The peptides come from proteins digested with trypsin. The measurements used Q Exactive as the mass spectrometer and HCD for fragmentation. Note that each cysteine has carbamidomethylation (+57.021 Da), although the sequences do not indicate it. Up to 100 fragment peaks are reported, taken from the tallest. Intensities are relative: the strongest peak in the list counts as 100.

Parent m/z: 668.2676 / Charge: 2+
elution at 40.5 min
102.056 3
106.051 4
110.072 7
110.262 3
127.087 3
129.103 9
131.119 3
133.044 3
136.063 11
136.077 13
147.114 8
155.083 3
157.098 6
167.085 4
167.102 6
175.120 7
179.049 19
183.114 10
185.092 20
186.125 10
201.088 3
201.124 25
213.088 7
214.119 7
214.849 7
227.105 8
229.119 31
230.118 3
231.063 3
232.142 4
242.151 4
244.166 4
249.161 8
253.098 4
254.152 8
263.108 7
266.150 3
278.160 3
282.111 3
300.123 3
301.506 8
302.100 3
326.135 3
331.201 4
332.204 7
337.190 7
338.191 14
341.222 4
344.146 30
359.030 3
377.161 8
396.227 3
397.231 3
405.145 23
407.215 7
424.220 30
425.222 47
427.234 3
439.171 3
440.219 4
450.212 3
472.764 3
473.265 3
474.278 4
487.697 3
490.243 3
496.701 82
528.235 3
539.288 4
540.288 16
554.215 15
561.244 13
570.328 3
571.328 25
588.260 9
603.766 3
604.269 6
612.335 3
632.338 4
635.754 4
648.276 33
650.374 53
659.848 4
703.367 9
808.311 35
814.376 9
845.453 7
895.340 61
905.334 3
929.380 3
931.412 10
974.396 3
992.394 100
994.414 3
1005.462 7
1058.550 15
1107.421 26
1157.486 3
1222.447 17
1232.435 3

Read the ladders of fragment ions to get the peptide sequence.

In neutral form, the 2+ precursor at m/z 668.2676 has a mass of 1334.521 Da.

The y-ion series, read from the C-terminus, with a start of 19.018 (water plus a proton):
y1 179.049: +160.031 = C(+57.02)
y3 405.145: +226.096 = perhaps E + P (order unknown)
y4 561.244: +156.099 = R
y5 648.276: +87.032 = S
y6 808.311: +160.035 = C(+57.02)
y7 895.340: +87.029 = S
y8 992.394: +97.054 = P
y9 1107.421: +115.027 = D
y10 1222.447: +115.026 = D
Gap from the last y ion to MH+: 113.08 = L/I

Take a proton (1.007) as the start and read the b series from the N-terminus:
b2 229.119: +228.112 = perhaps D + L/I, or E + V, or M + P (order unknown)
b3 344.146: +115.027 = D
b5 528.235: +184.089 = perhaps P + S (order unknown)
b 1157.486: +629.251 = residues not identified by this step
Beyond the last b ion, up to the whole peptide (MH+, less water): 160.03 = C(+57.02)

Result: LDDPSCSR{226.096}C, incomplete where a mass is shown. Any L could be I.

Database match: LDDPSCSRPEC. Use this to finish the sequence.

226.096 Da is PE, whose residues add up to 226.095.
Calculated mass 1334.523 Da; observed 1334.521 Da.

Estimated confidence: 0.99
Peak identities:
y1+ +C	179.05
y3+ +PE	405.15
y4+ +R	561.24
y5+ +S	648.28
y6+ +C	808.31
y7+ +S	895.34
y8+ +P	992.39
y8++	496.70
y9+ +D	1107.42
y9++	554.22
y10+ +D	1222.45
b2+ +LD	229.12
b3+ +D	344.15
b5+ +PS	528.24
b10+	1157.49
y7-H2O++	439.17
y8-H2O++	487.70
b3-H2O+	326.14
a2+	201.12
internal-PS-CO	157.10
internal-PS	185.09
internal-DP	213.09
internal-PE	227.11
internal-DD	231.06
internal-PSCSR	588.26
immonium E	102.06
immonium C(cam)	133.04